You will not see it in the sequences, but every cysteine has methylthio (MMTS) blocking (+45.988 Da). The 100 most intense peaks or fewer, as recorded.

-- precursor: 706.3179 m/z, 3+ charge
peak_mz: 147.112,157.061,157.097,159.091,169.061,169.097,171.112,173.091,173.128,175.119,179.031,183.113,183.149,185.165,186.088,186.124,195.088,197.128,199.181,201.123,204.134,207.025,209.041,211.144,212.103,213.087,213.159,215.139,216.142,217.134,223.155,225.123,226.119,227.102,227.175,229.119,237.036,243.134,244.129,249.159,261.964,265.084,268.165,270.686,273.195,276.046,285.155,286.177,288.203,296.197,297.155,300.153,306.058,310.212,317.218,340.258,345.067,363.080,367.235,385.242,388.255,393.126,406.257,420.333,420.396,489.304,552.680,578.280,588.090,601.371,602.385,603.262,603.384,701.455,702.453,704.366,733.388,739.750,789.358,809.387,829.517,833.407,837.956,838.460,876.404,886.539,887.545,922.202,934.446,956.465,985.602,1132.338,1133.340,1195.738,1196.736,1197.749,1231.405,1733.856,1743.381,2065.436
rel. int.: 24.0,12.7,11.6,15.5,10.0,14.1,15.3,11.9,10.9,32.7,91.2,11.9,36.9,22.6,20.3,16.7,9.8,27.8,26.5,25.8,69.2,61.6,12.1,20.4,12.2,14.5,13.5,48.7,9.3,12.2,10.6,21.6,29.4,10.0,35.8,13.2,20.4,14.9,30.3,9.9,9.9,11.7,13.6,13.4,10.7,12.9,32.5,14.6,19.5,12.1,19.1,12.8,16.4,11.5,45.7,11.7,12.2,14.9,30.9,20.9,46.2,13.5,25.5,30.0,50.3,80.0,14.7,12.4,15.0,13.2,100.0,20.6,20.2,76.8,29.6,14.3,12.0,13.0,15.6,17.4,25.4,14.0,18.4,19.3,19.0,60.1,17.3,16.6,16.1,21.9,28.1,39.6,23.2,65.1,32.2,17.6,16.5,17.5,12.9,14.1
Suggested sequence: GCCSSCDKPIVGQVITALGK
Confidence: confident
Molecular formula: C85H149N23O27S6
Theoretical neutral mass: 2115.9318 Da
Precursor error: +0.1 ppm
Matched intensity: 51%
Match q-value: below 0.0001
Observed mass: 2115.932 Da
Peaks accounted for:
147.112  y1
204.134  y2
317.218  y3
388.255  y4
489.304  y5
602.385  y6
701.455  y7
829.517  y8
886.539  y9
985.602  y10
1195.738  y12
837.956  y16^2
207.025  b2
922.202  b8
1132.338  b10
1231.405  b11
186.124  y2-H2O
406.257  y8-H2O^2
179.031  a2
268.165  internal ITA-H2O
285.155  internal VGQ
286.177  internal ITA
310.212  internal PIV
367.235  internal PIVG
385.242  internal VITA
393.126  internal CDK
603.384  y6 isotope
702.453  y7 isotope
838.460  y16^2 isotope
887.545  y9 isotope
1133.340  b10 isotope
1196.736  y12 isotope
1197.749  y12 2nd isotope

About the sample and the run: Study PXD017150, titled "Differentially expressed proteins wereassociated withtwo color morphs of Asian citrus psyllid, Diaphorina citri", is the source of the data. organism=Diaphorina citri. Proteolytic enzyme: trypsin. Instrument: Q Exactive.